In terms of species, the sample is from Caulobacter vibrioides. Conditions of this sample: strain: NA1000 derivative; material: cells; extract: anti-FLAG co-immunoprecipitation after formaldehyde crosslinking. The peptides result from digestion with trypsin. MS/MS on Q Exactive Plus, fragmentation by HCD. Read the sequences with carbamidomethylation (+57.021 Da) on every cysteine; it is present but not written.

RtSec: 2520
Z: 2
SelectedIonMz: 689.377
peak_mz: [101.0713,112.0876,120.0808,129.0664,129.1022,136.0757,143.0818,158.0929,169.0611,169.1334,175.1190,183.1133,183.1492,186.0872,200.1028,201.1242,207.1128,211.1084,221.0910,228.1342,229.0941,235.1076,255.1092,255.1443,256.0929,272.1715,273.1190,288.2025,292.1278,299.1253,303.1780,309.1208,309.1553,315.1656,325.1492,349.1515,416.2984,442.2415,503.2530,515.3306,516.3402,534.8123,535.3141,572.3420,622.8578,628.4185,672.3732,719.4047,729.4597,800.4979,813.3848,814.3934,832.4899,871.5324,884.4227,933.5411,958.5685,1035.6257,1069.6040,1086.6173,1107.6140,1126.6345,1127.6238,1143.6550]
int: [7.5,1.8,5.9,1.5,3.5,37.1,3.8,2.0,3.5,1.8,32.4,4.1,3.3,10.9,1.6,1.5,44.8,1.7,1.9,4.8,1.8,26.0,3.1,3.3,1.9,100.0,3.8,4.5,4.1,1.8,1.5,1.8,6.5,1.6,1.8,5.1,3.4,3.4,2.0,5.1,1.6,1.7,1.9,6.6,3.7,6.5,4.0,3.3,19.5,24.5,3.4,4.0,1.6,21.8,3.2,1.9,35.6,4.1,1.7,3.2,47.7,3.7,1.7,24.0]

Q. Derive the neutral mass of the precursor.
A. The expression (m/z − 1.00728) × 2 evaluates to 1376.739 Da.

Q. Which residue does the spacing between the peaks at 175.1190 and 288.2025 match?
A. The difference is 113.0835, which corresponds to leucine or isoleucine (L/I), residue mass 113.0841.

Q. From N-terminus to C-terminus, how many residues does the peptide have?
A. Length: 13 residues.

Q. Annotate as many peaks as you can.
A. y1 175.1190, y2 288.2025, y4 515.3306, y5 628.4185, y6 729.4597, y7 800.4979, y8 871.5324, y9 958.5685, y10 1086.6173, y11 1143.6550, b2 235.1076, b3 292.1278, y1-NH3 158.0929, y10-NH3 1069.6040, y10-H2O++ 534.8123, y11-NH3 1126.6345, a2 207.1128, int. AA 143.0818, int. GQ 186.0872, int. YG 221.0910, int. LN 228.1342, int. GQS-H2O 255.1092, int. GQS 273.1190, int. YGQ 349.1515, imm(Q) 101.0713, imm(R-NH3) 112.0876, imm(Y) 136.0757, y10-H2O++ M+1 535.3141

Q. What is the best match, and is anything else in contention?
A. AYGQSAATLNLLR
Confidence: 99%

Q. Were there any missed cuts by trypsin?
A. The peptide contains none.

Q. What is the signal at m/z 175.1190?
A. m/z 175.1190 is labelled y1, which refers to the last residue (R), charge 1+.

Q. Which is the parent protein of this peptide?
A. Phospho-2-dehydro-3-deoxyheptonate aldolase (CCNA_02385, A0A0H3CBY3), residues 158 to 170.